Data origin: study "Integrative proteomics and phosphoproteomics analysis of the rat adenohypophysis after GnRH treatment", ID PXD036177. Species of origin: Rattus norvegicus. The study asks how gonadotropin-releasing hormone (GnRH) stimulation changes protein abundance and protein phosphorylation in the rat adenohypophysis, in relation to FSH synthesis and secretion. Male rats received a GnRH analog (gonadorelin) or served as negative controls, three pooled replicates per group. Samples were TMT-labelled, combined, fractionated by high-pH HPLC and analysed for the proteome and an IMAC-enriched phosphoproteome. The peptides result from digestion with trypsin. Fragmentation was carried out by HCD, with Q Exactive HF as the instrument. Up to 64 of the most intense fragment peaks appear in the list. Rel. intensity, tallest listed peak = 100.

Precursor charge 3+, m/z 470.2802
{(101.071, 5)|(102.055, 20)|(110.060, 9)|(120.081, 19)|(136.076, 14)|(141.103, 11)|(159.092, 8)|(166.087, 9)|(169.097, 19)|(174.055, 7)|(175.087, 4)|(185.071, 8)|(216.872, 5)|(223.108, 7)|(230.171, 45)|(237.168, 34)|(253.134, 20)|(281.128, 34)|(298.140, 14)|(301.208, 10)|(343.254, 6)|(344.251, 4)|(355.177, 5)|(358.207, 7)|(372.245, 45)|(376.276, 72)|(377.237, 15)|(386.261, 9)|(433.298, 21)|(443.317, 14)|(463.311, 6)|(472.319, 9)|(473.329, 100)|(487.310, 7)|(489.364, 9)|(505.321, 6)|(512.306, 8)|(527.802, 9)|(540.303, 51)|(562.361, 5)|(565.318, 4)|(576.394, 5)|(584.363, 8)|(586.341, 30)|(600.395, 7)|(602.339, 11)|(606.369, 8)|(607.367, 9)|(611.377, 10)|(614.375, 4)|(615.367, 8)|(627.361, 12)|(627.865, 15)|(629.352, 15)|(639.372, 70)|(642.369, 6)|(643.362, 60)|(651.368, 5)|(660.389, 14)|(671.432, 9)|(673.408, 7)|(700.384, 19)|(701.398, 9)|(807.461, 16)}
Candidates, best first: {"(tmt)-FYVPAEPK(tmt)": 0.99}
Monoisotopic mass: 1407.8168 Da | Precursor mass error: +1.4 ppm | Cleavages seen: 7 of 7 | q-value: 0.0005 | Measured neutral mass: 1407.819 Da
Matched peaks: 102.055: imm E, 120.081: imm F, 136.076: imm Y, 230.171: cleaved tag, 237.168: y2(2+), 298.140: internal-PAE, 376.276: y1, 377.237: b1, 473.329: y2, 512.306: a2, 540.303: b2, 584.363: y3-18, 611.377: a3, 639.372: b3, 673.408: y4, 807.461: b5